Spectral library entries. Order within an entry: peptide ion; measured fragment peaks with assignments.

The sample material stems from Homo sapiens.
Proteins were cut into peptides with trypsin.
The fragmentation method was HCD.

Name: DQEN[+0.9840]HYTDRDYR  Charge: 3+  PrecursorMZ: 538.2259
338.182 / 1.00 "y2"
563.258 / 0.47 "y8^2"
133.061 / 0.33
685.291 / 0.27 "y10^2"
620.772 / 0.25 "y9^2"
244.093 / 0.22 "b2"
494.211 / 0.22
788.332 / 0.19
494.727 / 0.14 "y7^2"
227.066 / 0.14 "b2-NH3"
526.547 / 0.11
676.287 / 0.10 "y10-H2O^2"
1032.394 / 0.09
512.547 / 0.08
488.200 / 0.08
511.883 / 0.08
305.159 / 0.08 "y4^2"
506.869 / 0.08
493.881 / 0.07
903.359 / 0.07
651.268 / 0.07
129.102 / 0.07
175.119 / 0.07 "y1"
136.076 / 0.06 "imm Y"
520.876 / 0.06
209.055 / 0.06
612.263 / 0.06 "y9-NH3^2"
226.082 / 0.06 "b2-H2O"
451.195 / 0.06
572.222 / 0.05 "b9-NH3^2"
260.197 / 0.05
413.196 / 0.05 "y6^2"
375.841 / 0.04
609.308 / 0.04 "y4"
147.113 / 0.04
611.764 / 0.04 "y9-H2O^2"
225.098 / 0.04
321.156 / 0.04 "y2-NH3"
356.107 / 0.04 "b3-NH3"
506.540 / 0.04
129.066 / 0.03
754.813 / 0.03
740.809 / 0.03 "y11-NH3^2"
489.267 / 0.03
520.540 / 0.03
532.221 / 0.03 "precursor-H2O^3"
181.061 / 0.03
408.179 / 0.03
505.881 / 0.03
588.343 / 0.02
156.077 / 0.02
130.086 / 0.02
184.072 / 0.02
875.399 / 0.02
216.098 / 0.02 "a2"
414.182 / 0.02 "y9^3"
470.150 / 0.02 "b4-H2O"
1014.392 / 0.02
517.200 / 0.02 "int(N[+0.9840]HYT)"
453.208 / 0.02 "y3"
554.250 / 0.02 "y8-H2O^2"
493.171 / 0.01
971.428 / 0.01 "y7-NH3"
598.739 / 0.01
Confidence in the match: 0.99

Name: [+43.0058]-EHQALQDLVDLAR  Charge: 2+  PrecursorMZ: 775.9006
689.872 / 1.00 "y12^2"
1113.619 / 0.75 "y10"
860.415 / 0.66
767.388 / 0.60 "precursor-NH3^2"
438.173 / 0.59 "b3"
199.180 / 0.59
929.503 / 0.46 "y8"
509.210 / 0.45 "b4"
754.393 / 0.44
120.081 / 0.43
310.114 / 0.42 "b2"
1241.684 / 0.42 "y11"
110.071 / 0.41 "imm H"
1042.589 / 0.41 "y9"
136.076 / 0.40
746.389 / 0.37
267.110 / 0.36
359.239 / 0.35 "y3"
129.102 / 0.35
227.176 / 0.34
767.881 / 0.33
745.893 / 0.21
973.498 / 0.21
751.346 / 0.19
714.417 / 0.18
747.383 / 0.18
1096.567 / 0.17
858.956 / 0.17
787.952 / 0.15
961.485 / 0.15
175.120 / 0.15 "y1"
201.123 / 0.15
527.216 / 0.15
395.166 / 0.14
183.150 / 0.14
157.097 / 0.14
880.962 / 0.13
868.469 / 0.13
994.535 / 0.13
760.405 / 0.13
995.510 / 0.13
762.787 / 0.12
474.266 / 0.12 "y4"
686.411 / 0.12 "y6"
893.448 / 0.11
843.396 / 0.11
767.736 / 0.11
303.176 / 0.11
174.059 / 0.11
448.194 / 0.10
635.458 / 0.10
246.157 / 0.10 "y2"
215.141 / 0.09
147.113 / 0.08
130.086 / 0.08
123.080 / 0.08
172.070 / 0.07
133.044 / 0.07
169.134 / 0.07
Confidence in the match: 0.99

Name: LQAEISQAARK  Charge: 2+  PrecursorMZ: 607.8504
973.546 / 1.00 "y9"
242.151 / 0.61 "b2"
660.382 / 0.48 "y6"
131.119 / 0.29
902.506 / 0.29 "y8"
773.466 / 0.28 "y7"
542.796 / 0.18 "y10-NH3^2"
225.124 / 0.17 "b2-NH3"
806.394 / 0.17
313.188 / 0.16 "b3"
487.277 / 0.16 "y9^2"
542.302 / 0.16 "y10-H2O^2"
147.114 / 0.16 "y1"
551.307 / 0.14 "y10^2"
590.333 / 0.12
442.232 / 0.12 "b4"
573.347 / 0.11 "y5"
129.103 / 0.11 "y1-H2O"
130.087 / 0.10 "y1-NH3"
403.700 / 0.09
575.818 / 0.08
845.450 / 0.08
102.056 / 0.07 "imm E"
445.293 / 0.07 "y4"
827.418 / 0.07
575.313 / 0.07
599.283 / 0.06
954.375 / 0.06
329.148 / 0.06 "int(QAE)"
260.198 / 0.06
201.088 / 0.06 "int(AE)"
598.789 / 0.05
374.253 / 0.05 "y3"
638.299 / 0.05
185.166 / 0.05
585.782 / 0.05
147.077 / 0.05
303.215 / 0.05 "y2"
348.123 / 0.05
246.182 / 0.05
155.082 / 0.04
200.104 / 0.04 "int(QA)"
130.050 / 0.04
777.396 / 0.04
101.072 / 0.04 "imm Q"
127.087 / 0.04
571.348 / 0.04
593.799 / 0.04
110.072 / 0.04
169.098 / 0.04
217.083 / 0.04
956.509 / 0.04
1101.599 / 0.04 "y10"
645.372 / 0.04
425.206 / 0.04 "b4-NH3"
1084.560 / 0.04
994.459 / 0.04
532.285 / 0.04
709.342 / 0.04
214.155 / 0.03 "a2"
643.360 / 0.03 "y6-NH3"
537.301 / 0.03 "b5-H2O"
953.367 / 0.03
197.130 / 0.03
Confidence in the match: 0.99

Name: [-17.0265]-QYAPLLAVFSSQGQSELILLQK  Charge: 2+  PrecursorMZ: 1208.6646
556.276 / 1.00 "b5"
669.359 / 0.97 "b6"
740.397 / 0.89 "b7"
501.340 / 0.61 "y4"
443.192 / 0.58 "b4"
1577.855 / 0.46 "y14"
1430.776 / 0.41 "y13"
528.281 / 0.37 "a5"
1578.834 / 0.37
839.468 / 0.33 "b8"
388.254 / 0.30 "y3"
1579.859 / 0.26
1128.659 / 0.25 "y10"
183.149 / 0.25 "int(PL-CO)"
1343.750 / 0.24 "y12"
395.264 / 0.23 "int(APLL)"
324.227 / 0.22 "int(PLL)"
1676.926 / 0.21 "y15"
943.581 / 0.18 "y8"
258.144 / 0.18 "y2-NH3"
1077.521 / 0.17
1492.372 / 0.11
494.335 / 0.11 "int(PLLAV)"
211.144 / 0.10 "int(PL)"
1078.062 / 0.10
1678.949 / 0.10
1203.930 / 0.09
275.170 / 0.09 "y2"
1747.955 / 0.09 "y16"
614.422 / 0.08 "y5"
415.197 / 0.08 "a4"
1256.726 / 0.08 "y11"
986.542 / 0.08 "b9"
981.042 / 0.07
628.338 / 0.07
825.412 / 0.07
860.428 / 0.07
727.498 / 0.06 "y6"
820.642 / 0.06
633.949 / 0.06
349.543 / 0.06
536.595 / 0.05
384.145 / 0.05
242.151 / 0.04 "int(LQ)"
347.644 / 0.04
204.793 / 0.04
298.980 / 0.04
192.096 / 0.04
Confidence in the match: 0.99

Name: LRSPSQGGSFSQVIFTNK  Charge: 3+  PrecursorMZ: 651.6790
622.356 / 1.00 "y5"
509.270 / 0.88 "y4"
936.516 / 0.71 "y8"
721.424 / 0.65 "y6"
1028.456 / 0.60
870.443 / 0.59 "b9"
362.203 / 0.53 "y3"
433.247 / 0.45
669.367 / 0.40 "b6"
136.076 / 0.36
249.159 / 0.36
849.488 / 0.35 "y7"
852.429 / 0.33 "b9-H2O"
865.490 / 0.30
783.411 / 0.29 "b8"
1191.524 / 0.29
261.156 / 0.27 "y2"
216.098 / 0.26 "int(SQ)"
1017.516 / 0.26 "b10"
616.805 / 0.25 "b12^2"
427.220 / 0.22
666.840 / 0.21 "b13^2 M+1"
1083.584 / 0.20 "y9"
727.926 / 0.20
666.337 / 0.20 "b13^2"
832.451 / 0.19 "y7-NH3"
552.777 / 0.19 "b11^2"
147.113 / 0.19 "y1"
472.276 / 0.19
359.027 / 0.18
486.256 / 0.17
1232.600 / 0.16 "b12"
607.798 / 0.15 "b12-H2O^2"
207.113 / 0.15 "int(SF-CO)"
913.427 / 0.15
919.492 / 0.15 "y8-NH3"
426.721 / 0.15 "b9-H2O^2"
336.120 / 0.14
435.724 / 0.14 "b9^2"
416.239 / 0.13 "y7-H2O^2"
543.770 / 0.13 "b11-H2O^2"
726.387 / 0.12 "b7"
657.329 / 0.12 "b13-H2O^2"
842.448 / 0.12 "a9"
561.285 / 0.12
260.197 / 0.11
495.261 / 0.11
989.512 / 0.11 "a10"
315.166 / 0.11 "int(SQV)"
226.118 / 0.11
958.386 / 0.11
294.181 / 0.10
1284.658 / 0.07 "y12"
541.308 / 0.07 "b5"
635.337 / 0.07
1104.541 / 0.07 "b11"
429.090 / 0.07
798.410 / 0.07
253.166 / 0.07 "b2-NH3"
277.154 / 0.07
235.108 / 0.06 "int(SF)"
409.230 / 0.06
534.763 / 0.06
500.257 / 0.06 "b10-H2O^2"
Confidence in the match: 0.99